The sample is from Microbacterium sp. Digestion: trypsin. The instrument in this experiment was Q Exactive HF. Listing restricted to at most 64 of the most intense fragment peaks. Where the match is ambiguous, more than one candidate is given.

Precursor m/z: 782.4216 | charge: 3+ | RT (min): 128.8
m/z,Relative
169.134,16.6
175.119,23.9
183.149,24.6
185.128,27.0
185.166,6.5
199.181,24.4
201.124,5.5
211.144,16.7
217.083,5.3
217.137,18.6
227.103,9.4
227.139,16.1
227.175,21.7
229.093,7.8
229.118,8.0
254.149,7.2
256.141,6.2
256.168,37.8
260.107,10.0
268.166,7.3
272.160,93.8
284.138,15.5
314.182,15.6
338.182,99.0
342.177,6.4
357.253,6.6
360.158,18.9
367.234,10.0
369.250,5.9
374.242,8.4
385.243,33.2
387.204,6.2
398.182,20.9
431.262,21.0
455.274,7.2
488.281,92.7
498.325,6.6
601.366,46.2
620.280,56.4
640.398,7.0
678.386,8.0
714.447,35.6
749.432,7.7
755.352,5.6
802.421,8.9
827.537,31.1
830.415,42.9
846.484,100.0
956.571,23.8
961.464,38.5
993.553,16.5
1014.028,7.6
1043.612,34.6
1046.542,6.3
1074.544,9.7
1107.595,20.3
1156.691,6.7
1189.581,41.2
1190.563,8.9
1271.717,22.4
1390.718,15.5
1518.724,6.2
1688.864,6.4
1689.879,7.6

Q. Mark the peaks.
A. {"229.09": "int GGGG", "360.16": "int MID", "374.24": "y4+", "431.26": "y5+", "488.28": "y6+", "601.37": "y7+", "620.28": "b5+", "714.45": "y8+", "749.43": "y15-H2O++", "802.42": "a7+", "827.54": "y9+", "830.42": "b7+", "956.57": "y10+", "961.46": "b8+", "993.55": "y19-NH3++", "1043.61": "y11+", "1046.54": "a9+", "1074.54": "b9+", "1156.69": "y12+", "1189.58": "b10+", "1271.72": "y13+", "1518.72": "b13+"}

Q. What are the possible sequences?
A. ERGYNPIMIDLSELLLGGGGIK (confident, 99%)